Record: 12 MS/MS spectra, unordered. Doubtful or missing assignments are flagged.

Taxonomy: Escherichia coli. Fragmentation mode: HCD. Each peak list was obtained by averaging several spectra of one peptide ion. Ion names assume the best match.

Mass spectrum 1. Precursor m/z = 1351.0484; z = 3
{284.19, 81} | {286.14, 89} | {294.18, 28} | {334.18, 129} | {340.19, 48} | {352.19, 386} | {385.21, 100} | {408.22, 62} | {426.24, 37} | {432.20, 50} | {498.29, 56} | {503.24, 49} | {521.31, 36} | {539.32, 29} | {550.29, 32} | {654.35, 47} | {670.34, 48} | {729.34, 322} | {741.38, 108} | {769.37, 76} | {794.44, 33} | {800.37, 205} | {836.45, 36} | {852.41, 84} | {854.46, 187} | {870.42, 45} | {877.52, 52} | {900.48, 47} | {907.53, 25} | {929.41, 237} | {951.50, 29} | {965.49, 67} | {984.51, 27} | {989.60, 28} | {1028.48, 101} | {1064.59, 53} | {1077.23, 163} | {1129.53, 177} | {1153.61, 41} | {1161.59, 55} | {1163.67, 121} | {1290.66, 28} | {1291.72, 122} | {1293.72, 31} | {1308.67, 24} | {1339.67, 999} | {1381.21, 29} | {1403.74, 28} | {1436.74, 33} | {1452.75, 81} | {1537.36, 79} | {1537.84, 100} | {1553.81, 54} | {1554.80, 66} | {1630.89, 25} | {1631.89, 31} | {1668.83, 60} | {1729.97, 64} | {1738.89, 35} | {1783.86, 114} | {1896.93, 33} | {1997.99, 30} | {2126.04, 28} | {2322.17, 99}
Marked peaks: 432.20: y3 +C[+57.0215]PR | 503.24: y4 +A | 729.34: y6 +PE | 800.37: y7 +A | 929.41: y8 +E | 1028.48: y9 +V | 1129.53: y10 +T | 1339.67: y12 +PI | 670.34: y12 2+ | 1452.75: y13 +L | 1553.81: y14 +T | 1668.83: y15 +D | 1783.86: y16 +D | 1896.93: y17 +I | 1997.99: y18 +T | 2126.04: y20 +GA | 2322.17: y22 +PV | 1161.59: y22 2+ | 286.14: b3 +DVA | 385.21: b4 +V | 498.29: b5 +L | 741.38: b7 +N[+0.9840]Q | 854.46: b8 +L | 1064.59: b10 +PL | 1163.67: b11 +V | 1291.72: b12 +Q | 1630.89: b15 +PEI | 1729.97: b16 +V | 836.45: b8-H2O | 340.19: internal-PEI | 426.24: internal-PVGAT | 539.32: internal-PVGATI | 1554.80: y14 13C | 1631.89: b15 13C
Interpretation: DVAVLN[+0.9840]QLPLVQPEIVPVGATIDDTLPITVEAPEAC[+57.0215]PR
Est. probability: 98%
Modifications: deamidation on N6 and carbamidomethylation on C36
Monoisotopic mass: 4050.1235 Da
Protein: Phenylalanine--tRNA ligase beta subunit (pheT, P07395)

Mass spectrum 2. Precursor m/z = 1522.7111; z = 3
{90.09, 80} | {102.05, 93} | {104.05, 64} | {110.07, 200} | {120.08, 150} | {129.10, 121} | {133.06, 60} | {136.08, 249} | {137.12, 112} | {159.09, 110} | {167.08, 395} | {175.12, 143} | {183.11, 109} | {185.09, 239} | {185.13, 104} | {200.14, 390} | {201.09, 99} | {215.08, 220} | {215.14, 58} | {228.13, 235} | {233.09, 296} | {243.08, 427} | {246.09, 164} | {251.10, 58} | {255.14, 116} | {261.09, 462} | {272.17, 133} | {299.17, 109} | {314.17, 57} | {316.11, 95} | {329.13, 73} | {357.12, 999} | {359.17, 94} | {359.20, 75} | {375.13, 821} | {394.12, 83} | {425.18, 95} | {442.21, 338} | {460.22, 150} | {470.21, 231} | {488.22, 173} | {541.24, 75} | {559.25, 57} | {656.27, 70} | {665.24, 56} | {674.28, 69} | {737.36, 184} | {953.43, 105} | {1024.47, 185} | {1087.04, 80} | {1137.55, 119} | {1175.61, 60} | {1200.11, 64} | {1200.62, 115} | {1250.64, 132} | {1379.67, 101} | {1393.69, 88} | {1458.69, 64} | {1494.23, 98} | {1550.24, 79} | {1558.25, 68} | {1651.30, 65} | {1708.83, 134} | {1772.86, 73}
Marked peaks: 175.12: y1 +R | 272.17: y2 +P | 359.20: y3 +S | 737.36: y6 +NYT | 953.43: y8 +SE | 1024.47: y9 +A | 1137.55: y10 +I | 1250.64: y11 +L | 1379.67: y12 +E | 1200.11: y20 2+ | 1458.69: y24 2+ | 1494.23: y25 2+ +A | 1558.25: y26 2+ +Q | 1651.30: y27 2+ +W | 261.09: b2 +EM | 375.13: b3 +N | 488.22: b4 +I | 559.25: b5 +A | 674.28: b6 +D | 255.14: y2-NH3 | 425.18: y7-NH3 2+ | 243.08: b2-H2O | 357.12: b3-H2O | 470.21: b4-H2O | 541.24: b5-H2O | 656.27: b6-H2O | 102.05: a1 | 233.09: a2 | 460.22: a4 | 167.08: internal-SP-H2O | 185.09: internal-SP | 185.13: internal-IA | 200.14: internal-NI-CO | 201.09: internal-AE | 228.13: internal-NI | 246.09: internal-MN | 299.17: internal-NIA | 314.17: internal-AEL | 316.11: internal-DAE | 359.17: internal-MNI | 394.12: internal-DYD | 104.05: imm(M) | 110.07: imm(H) | 136.08: imm(Y) | 159.09: imm(W) | 1200.62: y20 2+ 13C
Interpretation: EMNIADYDAELWQAMEQEKVRQEEHIELIASENYTSPR
Est. probability: 99%
Modifications: none
Monoisotopic mass: 4565.1115 Da
Protein: Serine hydroxymethyltransferase (glyA, P0A825)

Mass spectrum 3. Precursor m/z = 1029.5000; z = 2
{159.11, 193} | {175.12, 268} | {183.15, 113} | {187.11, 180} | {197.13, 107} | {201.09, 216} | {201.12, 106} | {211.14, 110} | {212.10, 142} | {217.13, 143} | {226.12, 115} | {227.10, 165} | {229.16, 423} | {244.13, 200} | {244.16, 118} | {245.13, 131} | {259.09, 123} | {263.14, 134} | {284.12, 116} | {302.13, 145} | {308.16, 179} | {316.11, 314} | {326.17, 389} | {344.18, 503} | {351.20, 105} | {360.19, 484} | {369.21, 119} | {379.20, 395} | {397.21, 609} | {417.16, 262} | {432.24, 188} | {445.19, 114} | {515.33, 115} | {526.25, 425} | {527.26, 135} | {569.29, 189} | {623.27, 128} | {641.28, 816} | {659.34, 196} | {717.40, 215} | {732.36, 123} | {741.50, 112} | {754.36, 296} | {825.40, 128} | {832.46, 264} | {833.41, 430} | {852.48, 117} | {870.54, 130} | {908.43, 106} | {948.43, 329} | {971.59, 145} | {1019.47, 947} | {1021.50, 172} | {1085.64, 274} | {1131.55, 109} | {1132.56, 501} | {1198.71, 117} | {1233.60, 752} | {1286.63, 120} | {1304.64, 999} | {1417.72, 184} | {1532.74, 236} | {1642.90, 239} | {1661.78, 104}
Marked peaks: 175.12: y1 +R | 432.24: y3 +AW | 569.29: y4 +H | 732.36: y5 +Y | 833.41: y6 +T | 948.43: y7 +D | 1019.47: y8 +A | 1132.56: y9 +I | 1233.60: y10 +T | 1304.64: y11 +A | 1417.72: y12 +I | 1532.74: y13 +D | 1661.78: y14 +E | 326.17: b3 +E[-18.0106]LT | 397.21: b4 +A | 526.25: b5 +E | 641.28: b6 +D | 754.36: b7 +I | 825.40: b8 +A | 1286.63: y11-H2O | 308.16: b3-H2O | 379.20: b4-H2O | 623.27: b6-H2O | 908.43: b9-H2O | 197.13: a2 | 369.21: a4 | 201.09: internal-AE | 284.12: internal-TAE-H2O | 302.13: internal-TAE | 316.11: internal-AED | 417.16: internal-TAED | 527.26: b5 13C
Interpretation: E[-18.0106]LTAEDIATIADTYHAWR
Est. probability: 99%
Modifications: cyclisation to pyroglutamate on E1
Monoisotopic mass: 2056.9854 Da

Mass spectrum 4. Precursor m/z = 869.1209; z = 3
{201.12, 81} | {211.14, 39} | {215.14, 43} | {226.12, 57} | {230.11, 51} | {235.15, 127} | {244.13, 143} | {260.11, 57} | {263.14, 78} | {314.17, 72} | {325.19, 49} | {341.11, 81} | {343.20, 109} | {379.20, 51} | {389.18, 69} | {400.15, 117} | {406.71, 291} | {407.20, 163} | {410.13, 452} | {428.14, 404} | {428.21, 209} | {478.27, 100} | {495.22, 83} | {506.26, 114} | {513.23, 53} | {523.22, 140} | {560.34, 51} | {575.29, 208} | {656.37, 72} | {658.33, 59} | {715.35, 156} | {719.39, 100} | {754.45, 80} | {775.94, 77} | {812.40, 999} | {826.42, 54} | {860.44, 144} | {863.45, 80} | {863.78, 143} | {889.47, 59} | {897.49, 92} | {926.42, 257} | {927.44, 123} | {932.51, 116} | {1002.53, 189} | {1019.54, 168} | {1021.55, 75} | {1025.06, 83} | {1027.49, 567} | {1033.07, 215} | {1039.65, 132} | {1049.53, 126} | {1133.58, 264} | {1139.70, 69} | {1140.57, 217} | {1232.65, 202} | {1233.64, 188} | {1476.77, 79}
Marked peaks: 658.33: y6 | 715.35: y7 +G | 812.40: y8 +P | 406.71: y8 2+ | 1027.49: y10 +TN | 1140.57: y11 +I | 1033.07: y19 2+ | 341.11: b3 +E[-18.0106]DN | 428.14: b4 +S | 1021.55: b9 | 897.49: b16 2+ | 410.13: b4-H2O | 523.22: b5-H2O | 400.15: a4 | 863.45: precursor-NH3 3+ | 201.12: internal-SL | 211.14: internal-LP | 215.14: internal-IT | 407.20: y8 2+ 13C | 863.78: precursor-NH3 3+ 13C
Interpretation: E[-18.0106]DNSLPVRKPSFLITNPGSNQGPR
Est. probability: 90%
Modifications: cyclisation to pyroglutamate on E1
Monoisotopic mass: 2604.3408 Da
Protein: Alkyl hydroperoxide reductase subunit F (ahpF, P35340)

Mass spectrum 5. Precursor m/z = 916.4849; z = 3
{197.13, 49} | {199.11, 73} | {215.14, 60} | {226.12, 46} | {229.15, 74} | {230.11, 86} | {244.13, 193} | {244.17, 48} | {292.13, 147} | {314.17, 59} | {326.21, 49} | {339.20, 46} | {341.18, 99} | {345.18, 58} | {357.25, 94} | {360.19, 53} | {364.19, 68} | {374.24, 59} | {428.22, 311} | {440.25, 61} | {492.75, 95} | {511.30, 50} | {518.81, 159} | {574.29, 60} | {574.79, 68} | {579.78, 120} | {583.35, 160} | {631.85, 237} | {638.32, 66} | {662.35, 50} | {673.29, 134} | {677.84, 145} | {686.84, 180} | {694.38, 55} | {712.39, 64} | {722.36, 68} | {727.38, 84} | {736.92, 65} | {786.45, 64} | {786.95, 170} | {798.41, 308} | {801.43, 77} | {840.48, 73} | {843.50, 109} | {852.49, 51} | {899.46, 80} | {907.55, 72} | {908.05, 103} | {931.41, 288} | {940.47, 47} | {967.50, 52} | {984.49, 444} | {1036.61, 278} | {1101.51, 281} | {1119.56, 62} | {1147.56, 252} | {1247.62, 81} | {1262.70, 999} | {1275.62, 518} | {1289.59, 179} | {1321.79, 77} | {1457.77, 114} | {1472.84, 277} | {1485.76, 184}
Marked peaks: 357.25: y3 +PIK | 583.35: y5 +PE | 712.39: y6 +E | 840.48: y7 +K | 1036.61: y9 +PV | 518.81: y9 2+ | 1262.70: y11 +PE | 631.85: y11 2+ | 1472.84: y13 +PI | 736.92: y13 2+ | 727.38: b6 | 364.19: b6 2+ | 798.41: b7 +A | 984.49: b8 +W | 492.75: b8 2+ | 1147.56: b9 +Y | 574.29: b9 2+ | 1275.62: b10 +Q | 638.32: b10 2+ | 686.84: b11 2+ +P | 1485.76: b12 +I | 694.38: y6-H2O | 677.84: b11-H2O 2+ | 1119.56: a9 | 1247.62: a10 | 1457.77: a12 | 197.13: internal-PV | 226.12: internal-QP | 292.13: internal-YQ | 339.20: internal-QPI | 574.79: b9 2+ 13C
Interpretation: EREQLAAWYQPIPEPVKEPEPIK
Est. probability: 99%
Modifications: none
Monoisotopic mass: 2746.4330 Da
Protein: DNA translocase FtsK (ftsK, P46889)

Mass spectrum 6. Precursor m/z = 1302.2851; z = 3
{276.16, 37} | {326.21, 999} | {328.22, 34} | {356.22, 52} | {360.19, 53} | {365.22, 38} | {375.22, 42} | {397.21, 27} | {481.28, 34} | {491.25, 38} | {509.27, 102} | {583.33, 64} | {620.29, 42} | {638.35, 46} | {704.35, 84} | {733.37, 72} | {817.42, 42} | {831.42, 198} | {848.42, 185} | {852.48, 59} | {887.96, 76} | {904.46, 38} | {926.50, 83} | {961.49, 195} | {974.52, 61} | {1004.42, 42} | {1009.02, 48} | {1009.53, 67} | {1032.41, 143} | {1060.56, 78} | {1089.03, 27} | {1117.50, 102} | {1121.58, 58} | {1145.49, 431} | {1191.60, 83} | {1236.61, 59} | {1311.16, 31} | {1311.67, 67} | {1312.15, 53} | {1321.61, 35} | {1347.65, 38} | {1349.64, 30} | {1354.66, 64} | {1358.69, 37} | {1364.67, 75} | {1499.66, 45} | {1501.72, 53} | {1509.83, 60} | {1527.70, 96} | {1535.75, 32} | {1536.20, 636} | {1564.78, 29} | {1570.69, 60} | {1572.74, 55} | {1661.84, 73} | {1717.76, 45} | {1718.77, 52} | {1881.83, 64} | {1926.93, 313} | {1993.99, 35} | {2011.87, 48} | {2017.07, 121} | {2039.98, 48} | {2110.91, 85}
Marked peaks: 276.16: y2 +EK | 375.22: y3 +V | 704.35: y6 +EEA | 817.42: y7 +I | 904.46: y8 +S | 961.49: y9 +G | 1060.56: y10 +V | 1191.60: y11 +M | 1354.66: y12 +Y | 1501.72: y13 +F | 1572.74: y14 +A | 1926.93: y17 +PEQ | 2039.98: y18 +L | 1089.03: y19 2+ +H | 1536.20: b27-NH3 2+
Interpretation: DTIRGFKGIM[+15.9949]EGEYDHLPEQAFYMVGSIEEAVEK
Est. probability: 90%
Modifications: oxidation on M10
Monoisotopic mass: 3903.8335 Da
Protein: ATP synthase subunit beta (atpD, P0ABB4)

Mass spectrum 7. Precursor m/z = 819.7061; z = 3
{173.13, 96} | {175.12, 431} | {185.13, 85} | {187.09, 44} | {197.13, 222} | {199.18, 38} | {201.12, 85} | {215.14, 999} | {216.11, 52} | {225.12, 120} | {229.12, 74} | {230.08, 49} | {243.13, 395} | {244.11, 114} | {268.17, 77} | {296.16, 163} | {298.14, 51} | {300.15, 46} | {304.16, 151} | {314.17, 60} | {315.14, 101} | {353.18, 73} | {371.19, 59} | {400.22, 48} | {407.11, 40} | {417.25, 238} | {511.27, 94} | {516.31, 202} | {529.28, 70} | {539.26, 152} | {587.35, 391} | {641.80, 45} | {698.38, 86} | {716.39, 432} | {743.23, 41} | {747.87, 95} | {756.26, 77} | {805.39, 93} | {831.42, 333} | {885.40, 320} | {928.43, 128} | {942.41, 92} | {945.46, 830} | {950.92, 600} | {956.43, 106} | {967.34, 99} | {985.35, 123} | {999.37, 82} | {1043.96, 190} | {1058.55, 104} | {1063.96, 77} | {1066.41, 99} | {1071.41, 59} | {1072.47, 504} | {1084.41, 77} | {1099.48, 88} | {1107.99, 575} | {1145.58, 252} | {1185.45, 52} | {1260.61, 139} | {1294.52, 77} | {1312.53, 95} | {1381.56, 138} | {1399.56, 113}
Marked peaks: 175.12: y1 +R | 304.16: y2 +E | 417.25: y3 +I | 516.31: y4 +V | 587.35: y5 +A | 716.39: y6 +E | 831.42: y7 +D | 945.46: y8 +N | 1058.55: y9 +I | 1145.58: y10 +S | 1260.61: y11 +D | 805.39: y14 2+ +D[+21.9819]VL | 885.40: y15 2+ +C[+57.0215] | 950.92: y16 2+ +M | 1043.96: y17 2+ +W | 1072.47: y18 2+ +G | 1107.99: y19 2+ +A | 243.13: b2 +EL | 314.17: b3 +A | 371.19: b4 +G | 985.35: b8 | 1312.53: b11 +VLD | 1399.56: b12 +S | 400.22: y3-NH3 | 698.38: y6-H2O | 928.43: y8-NH3 | 942.41: y16-NH3 2+ | 1063.96: y18-NH3 2+ | 1099.48: y19-NH3 2+ | 225.12: b2-H2O | 296.16: b3-H2O | 353.18: b4-H2O | 539.26: b5-H2O | 967.34: b8-H2O | 1066.41: b9-H2O | 1294.52: b11-H2O | 1381.56: b12-H2O | 215.14: a2 | 173.13: internal-SI-CO | 185.13: internal-LA | 201.12: internal-SI | 216.11: internal-GW-CO | 229.12: internal-LD | 230.08: internal-ND | 244.11: internal-GW | 300.15: internal-EAV | 315.14: internal-AGW
Interpretation: ELAGWMC[+57.0215]DVLDSINDEAVIER plus a sodium ion in place of a proton (+21.982 Da), site not determined
Est. probability: 99%
Protein: Serine hydroxymethyltransferase (glyA, P0A825)

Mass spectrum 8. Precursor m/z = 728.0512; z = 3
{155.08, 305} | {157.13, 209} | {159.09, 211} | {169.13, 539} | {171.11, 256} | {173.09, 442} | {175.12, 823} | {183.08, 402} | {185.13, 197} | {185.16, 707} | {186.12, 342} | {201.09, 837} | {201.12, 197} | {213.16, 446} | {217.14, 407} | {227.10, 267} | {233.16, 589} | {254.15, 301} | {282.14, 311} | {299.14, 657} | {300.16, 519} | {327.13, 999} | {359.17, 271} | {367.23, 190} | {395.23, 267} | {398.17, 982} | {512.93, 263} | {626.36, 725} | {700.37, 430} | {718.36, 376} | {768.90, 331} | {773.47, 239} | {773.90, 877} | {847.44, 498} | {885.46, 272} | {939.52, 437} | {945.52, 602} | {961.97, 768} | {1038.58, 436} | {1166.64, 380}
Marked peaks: 939.52: y8 | 1038.58: y9 +V | 1166.64: y10 +Q | 885.46: y16 2+ | 201.09: b2 +EA | 300.16: b3 +V | 183.08: b2-H2O | 282.14: b3-H2O | 395.23: b4-H2O | 173.09: a2
Interpretation: EAVLAFNGDVQVETFSSLKK
Est. probability: 90%
Modifications: none
Monoisotopic mass: 2181.1317 Da
Protein: Probable GTP-binding protein EngB (engB, P0A6P7)

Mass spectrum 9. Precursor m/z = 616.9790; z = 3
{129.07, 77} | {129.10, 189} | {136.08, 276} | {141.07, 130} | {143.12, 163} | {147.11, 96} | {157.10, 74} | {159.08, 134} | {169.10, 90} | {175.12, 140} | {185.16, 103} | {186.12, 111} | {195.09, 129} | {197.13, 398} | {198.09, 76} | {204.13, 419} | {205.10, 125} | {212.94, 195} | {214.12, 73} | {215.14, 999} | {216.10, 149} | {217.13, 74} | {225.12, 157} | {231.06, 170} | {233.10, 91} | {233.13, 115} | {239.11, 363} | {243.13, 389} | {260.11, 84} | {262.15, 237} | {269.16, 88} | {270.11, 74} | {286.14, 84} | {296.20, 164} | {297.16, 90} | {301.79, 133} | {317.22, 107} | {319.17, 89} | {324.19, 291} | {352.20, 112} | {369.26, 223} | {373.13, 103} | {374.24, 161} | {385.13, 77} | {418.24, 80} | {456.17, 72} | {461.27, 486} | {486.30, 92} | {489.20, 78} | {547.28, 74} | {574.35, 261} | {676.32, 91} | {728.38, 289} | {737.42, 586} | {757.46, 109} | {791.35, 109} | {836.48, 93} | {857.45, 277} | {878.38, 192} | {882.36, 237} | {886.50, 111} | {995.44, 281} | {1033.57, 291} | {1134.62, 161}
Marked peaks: 147.11: y1 +K | 204.13: y2 +G | 317.22: y3 +I | 374.24: y4 +G | 461.27: y5 +S | 574.35: y6 +I | 737.42: y7 +Y | 836.48: y8 +V | 225.12: b2 +E[-18.0106]L | 324.19: b3 +V | 129.10: y1-H2O | 186.12: y2-H2O | 197.13: a2 | 296.20: a3 | 286.14: internal-VAD | 373.13: internal-ADDA | 136.08: imm(Y)
Interpretation: E[-18.0106]LVADDATN[+0.9840]TVYISGIGK
Est. probability: 99%
Modifications: cyclisation to pyroglutamate on E1 and deamidation on N9
Monoisotopic mass: 1847.9153 Da
Protein: Uncharacterized protein YncE (yncE, P76116)

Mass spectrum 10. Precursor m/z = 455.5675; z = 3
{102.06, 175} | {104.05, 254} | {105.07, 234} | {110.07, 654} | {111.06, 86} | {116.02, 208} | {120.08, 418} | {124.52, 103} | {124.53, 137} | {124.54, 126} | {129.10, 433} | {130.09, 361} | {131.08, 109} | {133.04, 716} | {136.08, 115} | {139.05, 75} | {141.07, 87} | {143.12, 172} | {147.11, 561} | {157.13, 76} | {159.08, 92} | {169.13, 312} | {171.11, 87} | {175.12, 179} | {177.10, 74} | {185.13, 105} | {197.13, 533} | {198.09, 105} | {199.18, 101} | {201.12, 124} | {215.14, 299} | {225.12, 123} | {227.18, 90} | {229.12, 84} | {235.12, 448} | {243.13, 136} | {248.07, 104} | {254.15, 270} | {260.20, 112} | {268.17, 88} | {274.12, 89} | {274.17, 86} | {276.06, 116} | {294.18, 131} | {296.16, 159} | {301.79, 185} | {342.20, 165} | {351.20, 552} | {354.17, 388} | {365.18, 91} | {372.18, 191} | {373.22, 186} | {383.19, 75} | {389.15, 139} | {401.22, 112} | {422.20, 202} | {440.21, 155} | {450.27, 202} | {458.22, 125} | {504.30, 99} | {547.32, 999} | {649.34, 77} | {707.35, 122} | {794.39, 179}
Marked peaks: 147.11: y1 +K | 294.18: y2 +F | 351.20: y3 +G | 450.27: y4 +V | 547.32: y5 +P | 274.17: y5 2+ | 707.35: y6 +C[+57.0215] | 794.39: y7 +S | 243.13: b2 +EL | 458.22: b5 +ASG | 129.10: y1-H2O | 130.09: y1-NH3 | 225.12: b2-H2O | 296.16: b3-H2O | 383.19: b4-H2O | 440.21: b5-H2O | 102.06: a1 | 215.14: a2 | 254.15: internal-PVG | 401.22: internal-PVGF | 120.08: imm(F) | 133.04: imm(C(cam))
Interpretation: ELASGLSC[+57.0215]PVGFK
Est. probability: 99%
Modifications: carbamidomethylation on C8
Monoisotopic mass: 1363.6806 Da
Protein: Phospho-2-dehydro-3-deoxyheptonate aldolase, Phe-sensitive (aroG, P0AB91)

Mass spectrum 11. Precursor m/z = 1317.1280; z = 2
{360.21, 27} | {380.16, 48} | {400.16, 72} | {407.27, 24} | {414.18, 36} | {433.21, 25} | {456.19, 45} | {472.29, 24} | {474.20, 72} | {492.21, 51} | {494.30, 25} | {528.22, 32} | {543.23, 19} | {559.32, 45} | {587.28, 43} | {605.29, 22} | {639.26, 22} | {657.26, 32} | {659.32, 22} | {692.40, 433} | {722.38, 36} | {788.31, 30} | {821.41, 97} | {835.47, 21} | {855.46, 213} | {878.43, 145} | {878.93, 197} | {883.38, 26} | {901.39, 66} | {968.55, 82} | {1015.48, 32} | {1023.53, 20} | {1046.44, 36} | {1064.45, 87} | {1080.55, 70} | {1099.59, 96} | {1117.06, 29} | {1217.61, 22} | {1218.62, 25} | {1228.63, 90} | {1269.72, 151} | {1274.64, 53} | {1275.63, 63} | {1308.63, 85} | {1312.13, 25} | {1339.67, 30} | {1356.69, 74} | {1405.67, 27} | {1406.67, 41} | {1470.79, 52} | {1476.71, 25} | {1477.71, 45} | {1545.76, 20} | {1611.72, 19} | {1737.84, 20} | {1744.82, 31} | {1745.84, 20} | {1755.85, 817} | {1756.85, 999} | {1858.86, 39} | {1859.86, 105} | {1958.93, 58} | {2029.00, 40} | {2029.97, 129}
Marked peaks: 472.29: y4 | 559.32: y5 +S | 722.38: y6 +Y | 835.47: y7 +L | 1023.53: y9 +GM | 1080.55: y10 +G | 1217.61: y11 +H | 1274.64: y12 +G | 1405.67: y13 +M | 1476.71: y14 +A | 474.20: b4 | 587.28: b5 +I | 1744.82: y17-NH3 | 1858.86: y18-H2O | 1859.86: y18-NH3 | 1958.93: y19-NH3 | 2029.00: y20-H2O | 2029.97: y20-NH3 | 1015.48: y20-NH3 2+ | 456.19: b4-H2O | 1308.63: precursor-NH3 2+ | 1218.62: y11 13C | 1275.63: y12 13C | 1406.67: y13 13C | 1745.84: y17-NH3 13C
Interpretation: E[-18.0106]FNTIAVDDGIAMGHGGMLYSLPSR
Est. probability: 99%
Modifications: cyclisation to pyroglutamate on E1
Monoisotopic mass: 2632.2414 Da
Protein: Dihydroxy-acid dehydratase (ilvD, P05791)

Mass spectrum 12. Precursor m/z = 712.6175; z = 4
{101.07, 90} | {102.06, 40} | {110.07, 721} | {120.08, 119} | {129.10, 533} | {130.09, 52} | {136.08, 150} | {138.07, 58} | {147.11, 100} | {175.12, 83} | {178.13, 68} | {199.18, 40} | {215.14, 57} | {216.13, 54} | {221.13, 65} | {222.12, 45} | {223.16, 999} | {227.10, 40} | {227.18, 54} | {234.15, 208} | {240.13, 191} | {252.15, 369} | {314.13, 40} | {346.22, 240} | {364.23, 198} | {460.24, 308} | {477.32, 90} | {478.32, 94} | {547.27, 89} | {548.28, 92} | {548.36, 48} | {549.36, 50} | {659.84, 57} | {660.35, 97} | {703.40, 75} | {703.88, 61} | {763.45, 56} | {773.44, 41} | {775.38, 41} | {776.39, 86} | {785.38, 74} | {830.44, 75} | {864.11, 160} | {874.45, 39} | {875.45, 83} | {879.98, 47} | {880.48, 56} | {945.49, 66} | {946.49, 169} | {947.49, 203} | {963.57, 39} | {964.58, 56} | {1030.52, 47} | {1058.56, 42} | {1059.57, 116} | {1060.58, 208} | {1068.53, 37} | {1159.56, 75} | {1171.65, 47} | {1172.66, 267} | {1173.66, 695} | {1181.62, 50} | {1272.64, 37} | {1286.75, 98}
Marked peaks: 175.12: y1 +R | 1030.52: y9 | 1159.56: y10 +E | 1272.64: y11 +I | 864.11: y23 3+ | 240.13: b2-H2O | 102.06: a1 | 101.07: imm(Q) | 110.07: imm(H)
Interpretation: EKPASRDELAVELHIEGEEQLEGLR
Est. probability: 60%